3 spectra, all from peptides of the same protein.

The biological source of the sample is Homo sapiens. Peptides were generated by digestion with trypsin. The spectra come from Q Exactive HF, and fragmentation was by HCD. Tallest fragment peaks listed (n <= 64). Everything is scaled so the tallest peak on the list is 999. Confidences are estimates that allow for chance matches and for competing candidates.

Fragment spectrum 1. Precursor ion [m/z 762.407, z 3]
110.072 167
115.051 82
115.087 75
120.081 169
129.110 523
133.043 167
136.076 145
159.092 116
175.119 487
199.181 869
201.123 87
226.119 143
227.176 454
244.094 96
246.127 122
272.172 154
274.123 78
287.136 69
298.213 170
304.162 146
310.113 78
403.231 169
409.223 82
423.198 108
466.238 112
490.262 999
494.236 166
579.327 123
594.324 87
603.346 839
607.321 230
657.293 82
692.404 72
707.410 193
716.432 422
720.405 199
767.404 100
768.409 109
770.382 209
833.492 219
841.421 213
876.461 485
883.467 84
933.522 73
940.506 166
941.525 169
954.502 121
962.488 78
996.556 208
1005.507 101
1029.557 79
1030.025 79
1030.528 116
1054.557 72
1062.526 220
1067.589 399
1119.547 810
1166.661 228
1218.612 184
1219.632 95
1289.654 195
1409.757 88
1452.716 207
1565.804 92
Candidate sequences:
1. LLALDGHLYAVGGEC(cam)LLSVER, probability 0.99
Fragment assignments: y1+ 175.12 | y2+ 304.16 | y3+ 403.23 | y4+ 490.26 | y5+ 603.35 | y6+ 716.43 | y7+ 876.46 | y8+ 1005.51 | y9+ 1062.53 | y10+ 1119.55 | y11+ 1218.61 | y12+ 1289.65 | y13+ 1452.72 | y14+ 1565.80 | y19++ 1030.03 | b2+ 227.18 | b3+ 298.21 | b7+ 720.41 | b8+ 833.49 | b9+ 996.56 | b10+ 1067.59 | b11+ 1166.66 | b14+ 1409.76 | y2-NH3+ 287.14 | a2+ 199.18 | internal GG 115.05 | internal LS 201.12 | internal GGE 244.09 | internal C(cam)L-CO 246.13 | internal C(cam)L 274.12 | internal DGH 310.11 | internal LDGH 423.20 | imm. H 110.07 | imm. C(cam) 133.04 | imm. Y 136.08 | y19++ 13C 1030.53

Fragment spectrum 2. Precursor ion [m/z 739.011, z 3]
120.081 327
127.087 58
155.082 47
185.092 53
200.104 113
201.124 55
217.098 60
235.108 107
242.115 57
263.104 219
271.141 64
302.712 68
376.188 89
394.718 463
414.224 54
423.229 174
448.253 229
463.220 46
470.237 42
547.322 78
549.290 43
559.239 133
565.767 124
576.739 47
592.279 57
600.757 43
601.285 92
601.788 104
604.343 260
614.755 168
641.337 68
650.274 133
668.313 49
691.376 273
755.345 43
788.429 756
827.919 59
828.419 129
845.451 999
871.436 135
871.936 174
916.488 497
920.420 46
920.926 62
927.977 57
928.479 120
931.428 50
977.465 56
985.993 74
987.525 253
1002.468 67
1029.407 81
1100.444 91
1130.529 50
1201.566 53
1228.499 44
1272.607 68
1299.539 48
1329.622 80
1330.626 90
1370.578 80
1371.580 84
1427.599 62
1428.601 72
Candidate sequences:
1. FDLSGS(ph)RGEAQAAGPSGVSVSR, probability 0.98
Fragment assignments: y4+ 448.25 | y5+ 547.32 | y6+ 604.34 | y7+ 691.38 | y8+ 788.43 | y8++ 394.72 | y9+ 845.45 | y9++ 423.23 | y10+ 916.49 | y11+ 987.53 | y19++ 920.42 | b2+ 263.10 | b3+ 376.19 | b4+ 463.22 | b9+ 1029.41 | b10+ 1100.44 | b11+ 1228.50 | b11++ 614.76 | b12+ 1299.54 | b12++ 650.27 | b13+ 1370.58 | b14+ 1427.60 | y9-NH3+ 828.42 | y9-H2O++ 414.22 | y12-H2O++ 549.29 | y18-H3PO4++ 827.92 | y19-H3PO4++ 871.44 | y20-H3PO4++ 927.98 | b9-H3PO4+ 931.43 | b10-H3PO4+ 1002.47 | b11-H3PO4+ 1130.53 | b11-H3PO4++ 565.77 | b12-H3PO4+ 1201.57 | b12-H3PO4++ 601.29 | b13-H3PO4+ 1272.61 | b14-H3PO4+ 1329.62 | a2+ 235.11 | internal GP-CO 127.09 | internal GP 155.08 | internal PS 185.09 | internal AQ 200.10 | internal LS 201.12 | internal GPS 242.12 | internal AQA 271.14 | imm. F 120.08 | b12-H3PO4++ 13C 601.79 | y19-H3PO4++ 13C 871.94 | y19++ 13C 920.93 | y20-H3PO4++ 13C 928.48 | b14-H3PO4+ 13C 1330.63 | b13+ 13C 1371.58 | b14+ 13C 1428.60

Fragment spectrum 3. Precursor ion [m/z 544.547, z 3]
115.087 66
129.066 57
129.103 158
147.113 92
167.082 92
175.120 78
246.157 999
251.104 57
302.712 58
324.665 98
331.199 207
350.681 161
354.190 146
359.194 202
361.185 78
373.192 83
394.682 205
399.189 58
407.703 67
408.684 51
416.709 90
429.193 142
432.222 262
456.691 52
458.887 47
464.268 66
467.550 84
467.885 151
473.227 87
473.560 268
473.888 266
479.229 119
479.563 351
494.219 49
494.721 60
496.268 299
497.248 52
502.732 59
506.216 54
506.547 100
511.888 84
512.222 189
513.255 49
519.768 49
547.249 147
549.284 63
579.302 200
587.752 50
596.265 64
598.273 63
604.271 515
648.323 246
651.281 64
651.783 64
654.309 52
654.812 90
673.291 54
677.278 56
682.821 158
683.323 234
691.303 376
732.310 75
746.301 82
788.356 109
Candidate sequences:
1. AGS(ph)RPQS(ph)PSGDADAR, probability 0.99
Fragment assignments: y1+ 175.12 | y2+ 246.16 | y3+ 361.19 | y4+ 432.22 | y5+ 547.25 | y6+ 604.27 | y7+ 691.30 | y8+ 788.36 | y8++ 394.68 | b2+ 129.07 | b6+ 677.28 | y7-H2O+ 673.29 | y9-H3PO4++ 429.19 | b4-H3PO4+ 354.19 | b6-H3PO4+ 579.30 | b7-H3PO4+ 746.30 | precursor-H3PO4+++ 511.89

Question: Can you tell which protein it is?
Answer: Kelch repeat and BTB domain-containing protein 11 (KBTBD11, O94819).

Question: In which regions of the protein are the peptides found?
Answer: AGSRPQSPSGDADAR (308-322), LLALDGHLYAVGGECLLSVER (407-427), FDLSGSRGEAQAAGPSGVSVSR (505-526).

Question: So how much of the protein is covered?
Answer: Out of 623 residues, 58; that is 9%.